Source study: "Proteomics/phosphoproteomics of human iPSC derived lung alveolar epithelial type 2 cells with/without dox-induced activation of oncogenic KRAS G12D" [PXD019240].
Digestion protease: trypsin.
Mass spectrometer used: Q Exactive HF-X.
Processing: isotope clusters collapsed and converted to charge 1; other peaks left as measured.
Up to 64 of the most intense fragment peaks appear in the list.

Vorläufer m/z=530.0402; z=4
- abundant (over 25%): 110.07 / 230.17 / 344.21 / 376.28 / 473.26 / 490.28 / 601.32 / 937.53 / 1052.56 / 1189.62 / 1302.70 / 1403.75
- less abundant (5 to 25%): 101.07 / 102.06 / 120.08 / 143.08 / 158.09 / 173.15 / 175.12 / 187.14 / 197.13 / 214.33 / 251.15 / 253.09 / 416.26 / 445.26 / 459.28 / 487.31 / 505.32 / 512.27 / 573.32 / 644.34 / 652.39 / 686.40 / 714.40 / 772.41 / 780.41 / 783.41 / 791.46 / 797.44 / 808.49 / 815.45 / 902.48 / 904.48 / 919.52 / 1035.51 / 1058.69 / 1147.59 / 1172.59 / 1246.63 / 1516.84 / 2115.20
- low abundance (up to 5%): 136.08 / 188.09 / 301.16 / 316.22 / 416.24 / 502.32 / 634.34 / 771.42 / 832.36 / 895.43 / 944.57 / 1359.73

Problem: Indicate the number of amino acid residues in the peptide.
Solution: The peptide has 13 residues.

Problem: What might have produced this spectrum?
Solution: [TMT6plex]-NEQLTLHDERFEK[TMT6plex]
Confidence in the match: high, 99%

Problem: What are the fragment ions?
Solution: {"imm(Q)": 101.07, "imm(E)": 102.06, "imm(H)": 110.07, "imm(F)": 120.08, "tag ion": 230.17, "LH internal": 251.15, "HD internal": 253.09, "a1": 316.22, "b1": 344.21, "y1": 376.28, "a2": 445.26, "b2": 473.26, "y2-H2O": 487.31, "y2": 505.32, "a3": 573.32, "b3": 601.32, "y3": 652.39, "a4": 686.40, "b4": 714.40, "y4-NH3": 791.46, "b5-H2O": 797.44, "y4": 808.49, "b5": 815.45, "y5-H2O": 919.52, "y5": 937.53, "y6": 1052.56, "y7-NH3": 1172.59, "y7": 1189.62, "y8": 1302.70, "y9": 1403.75, "y10": 1516.84}

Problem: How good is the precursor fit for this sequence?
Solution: The error is -0.1 ppm, given a calculated m/z of 530.0402.

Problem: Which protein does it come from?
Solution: Protein LTV1 homolog (LTV1, Q96GA3), residues 253 to 265.